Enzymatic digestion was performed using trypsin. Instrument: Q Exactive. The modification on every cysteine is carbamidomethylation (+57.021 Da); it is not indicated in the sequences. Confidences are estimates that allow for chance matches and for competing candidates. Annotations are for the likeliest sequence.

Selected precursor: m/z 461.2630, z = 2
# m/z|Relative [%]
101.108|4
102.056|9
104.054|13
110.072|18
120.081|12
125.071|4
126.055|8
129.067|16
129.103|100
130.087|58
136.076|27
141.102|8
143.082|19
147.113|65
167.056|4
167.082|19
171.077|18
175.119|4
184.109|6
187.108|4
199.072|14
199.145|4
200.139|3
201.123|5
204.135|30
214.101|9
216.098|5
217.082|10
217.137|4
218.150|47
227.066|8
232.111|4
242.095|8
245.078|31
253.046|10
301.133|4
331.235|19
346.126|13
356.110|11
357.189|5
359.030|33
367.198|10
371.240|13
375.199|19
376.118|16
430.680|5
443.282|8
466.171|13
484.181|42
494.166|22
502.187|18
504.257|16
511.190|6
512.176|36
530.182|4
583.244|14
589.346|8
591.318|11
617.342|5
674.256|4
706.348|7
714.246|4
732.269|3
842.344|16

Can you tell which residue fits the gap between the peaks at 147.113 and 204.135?
The two peaks differ by 57.022; this matches glycine (G), residue mass 57.021.

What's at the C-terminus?
Lysine (K).

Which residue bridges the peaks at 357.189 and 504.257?
Observed difference: 147.068. Matching residue: phenylalanine (F). Residue mass: 147.068.

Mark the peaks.
129.103 y1-H2O; 147.113 y1; 130.087 y1-NH3; 204.135 y2; 504.257 b4; 120.081 imm F; 102.056 imm E; 589.346 a5; 617.342 b5; 357.189 b3; 201.123 y4-NH3^2+; 101.108 imm K; 187.108 y2-NH3

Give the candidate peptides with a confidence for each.
RAEFLTGK 95%

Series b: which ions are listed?
b3, b4 and b5.